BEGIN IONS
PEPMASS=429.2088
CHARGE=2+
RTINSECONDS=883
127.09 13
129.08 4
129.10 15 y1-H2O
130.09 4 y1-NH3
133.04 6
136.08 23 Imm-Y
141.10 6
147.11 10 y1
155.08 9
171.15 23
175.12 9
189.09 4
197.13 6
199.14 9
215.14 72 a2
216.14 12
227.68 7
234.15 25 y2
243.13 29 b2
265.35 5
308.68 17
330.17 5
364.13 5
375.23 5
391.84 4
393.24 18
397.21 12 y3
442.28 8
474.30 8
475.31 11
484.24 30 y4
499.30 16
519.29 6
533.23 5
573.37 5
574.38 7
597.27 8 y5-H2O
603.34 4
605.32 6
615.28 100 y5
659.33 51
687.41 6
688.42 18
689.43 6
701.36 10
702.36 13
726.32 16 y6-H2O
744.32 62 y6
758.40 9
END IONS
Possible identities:
1. LEMSYSK	99%
Mods: none | Error: +3.5 ppm | Intensity explained: 53% | From protein: UDP-N-acetylglucosamine--dolichyl-phosphate N-acetylglucosaminephosphotransferase (DPAGT1, Q9H3H5) | Position in protein: 314-320 | Organism: Homo sapiens | Order not shown by the fragments: none

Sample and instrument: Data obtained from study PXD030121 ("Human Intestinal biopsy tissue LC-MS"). The sample material stems from Homo sapiens. Sample conditions: material: colon biopsy tissue; clinical group: severe ulcerative colitis; treatment: none (no infliximab history). Cleaved with trypsin. How were the spectra acquired? On Orbitrap Exploris 480, using HCD.